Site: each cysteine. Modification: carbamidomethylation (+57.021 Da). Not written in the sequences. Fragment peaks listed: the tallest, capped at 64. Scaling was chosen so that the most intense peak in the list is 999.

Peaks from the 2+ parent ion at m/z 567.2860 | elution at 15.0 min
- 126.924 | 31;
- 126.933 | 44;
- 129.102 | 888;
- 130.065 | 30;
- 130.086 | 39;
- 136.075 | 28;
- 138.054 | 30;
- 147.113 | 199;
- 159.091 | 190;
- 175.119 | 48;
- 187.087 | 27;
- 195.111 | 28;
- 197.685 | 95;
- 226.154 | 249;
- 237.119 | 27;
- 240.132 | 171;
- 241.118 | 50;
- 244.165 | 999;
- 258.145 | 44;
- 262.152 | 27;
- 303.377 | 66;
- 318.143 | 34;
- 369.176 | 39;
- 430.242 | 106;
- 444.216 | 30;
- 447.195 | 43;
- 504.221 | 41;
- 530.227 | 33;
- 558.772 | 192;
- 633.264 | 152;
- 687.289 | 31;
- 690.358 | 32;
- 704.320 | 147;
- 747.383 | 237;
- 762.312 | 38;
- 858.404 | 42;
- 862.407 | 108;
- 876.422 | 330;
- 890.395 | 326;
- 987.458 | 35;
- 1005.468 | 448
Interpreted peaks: y1 +K = 147.113; y2 +P = 244.165; y3 +W = 430.242; y5 +PY = 690.358; y6 +G = 747.383; y7 +E = 876.422; y8 +E = 1005.468; b2 +KE = 258.145; b4 +EG = 444.216; b6 +PY = 704.320; b7 +W = 890.395; b8 +P = 987.458; y1-H2O = 129.102; y1-NH3 = 130.086; y2-H2O = 226.154; y7-H2O = 858.404; b2-H2O = 240.132; b2-NH3 = 241.118; b3-H2O = 369.176; b6-NH3 = 687.289; a7 = 862.407; parent-NH3++ = 558.772; internal GPY = 318.143; internal GPYW = 504.221; imm. Y = 136.075; imm. W = 159.091
Putative IDs:
- KEEGPYWPK	99%
Modifications: none
Chemical formula: C54H76N12O15
Monoisotopic mass: 1132.5553 Da
Mass error: +1.9 ppm
Explained intensity: 87%
Cleavages seen: 7 of 8
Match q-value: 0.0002
Observed mass: 1132.557 Da
Order taken from the database: P5-Y6

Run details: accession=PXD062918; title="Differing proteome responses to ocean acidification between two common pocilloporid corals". Derived from Stylophora pistillata. The sample was digested using trypsin. The experiment used HCD for fragmentation.